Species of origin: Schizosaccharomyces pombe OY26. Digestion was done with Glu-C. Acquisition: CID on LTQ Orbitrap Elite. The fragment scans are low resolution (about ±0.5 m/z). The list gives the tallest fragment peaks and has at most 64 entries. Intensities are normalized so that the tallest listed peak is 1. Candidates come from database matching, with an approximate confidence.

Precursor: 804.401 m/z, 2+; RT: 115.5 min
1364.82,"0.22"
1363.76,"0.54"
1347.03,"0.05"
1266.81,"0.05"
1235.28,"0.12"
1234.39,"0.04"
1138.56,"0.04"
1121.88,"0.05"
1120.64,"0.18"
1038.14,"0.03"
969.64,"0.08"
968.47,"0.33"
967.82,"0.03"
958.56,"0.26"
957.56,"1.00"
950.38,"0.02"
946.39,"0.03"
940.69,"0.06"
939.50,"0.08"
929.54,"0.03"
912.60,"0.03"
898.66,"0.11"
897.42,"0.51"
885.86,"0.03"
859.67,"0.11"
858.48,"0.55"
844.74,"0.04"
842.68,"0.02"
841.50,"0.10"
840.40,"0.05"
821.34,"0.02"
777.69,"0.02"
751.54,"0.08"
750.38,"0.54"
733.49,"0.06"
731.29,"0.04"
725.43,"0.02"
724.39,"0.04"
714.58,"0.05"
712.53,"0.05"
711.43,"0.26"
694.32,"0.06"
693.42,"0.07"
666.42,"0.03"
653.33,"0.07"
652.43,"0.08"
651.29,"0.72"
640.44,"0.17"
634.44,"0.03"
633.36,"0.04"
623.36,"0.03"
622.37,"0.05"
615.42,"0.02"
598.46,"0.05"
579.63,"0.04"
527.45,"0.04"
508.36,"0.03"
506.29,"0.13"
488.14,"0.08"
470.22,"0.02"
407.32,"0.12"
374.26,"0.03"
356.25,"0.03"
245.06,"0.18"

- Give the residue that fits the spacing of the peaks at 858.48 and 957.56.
  A difference of 99.08 is observed; it matches valine (V), residue mass 99.07.

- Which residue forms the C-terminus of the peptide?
  Glutamate, written E.

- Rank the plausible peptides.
  LIDQGLAFVYNEPE (prob. 99%)

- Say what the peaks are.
  245.06  y2+
374.26  y3+
488.14  y4+
651.29  y5+
750.38  y6+
897.42  y7+
968.47  y8+
1138.56  y10+
527.45  b5+
640.44  b6+
711.43  b7+
858.48  b8+
957.56  b9+
1120.64  b10+
1363.76  b12+
356.25  y3-H2O+
633.36  y5-H2O+
950.38  y8-H2O+
622.37  b6-H2O+
693.42  b7-H2O+
840.40  b8-H2O+
841.50  b8-NH3+
939.50  b9-H2O+
929.54  a9+
652.43  y5+ isotope
712.53  b7+ isotope
751.54  y6+ isotope
842.68  b8-NH3+ isotope
859.67  b8+ isotope
958.56  b9+ isotope
969.64  y8+ isotope
1364.82  b12+ isotope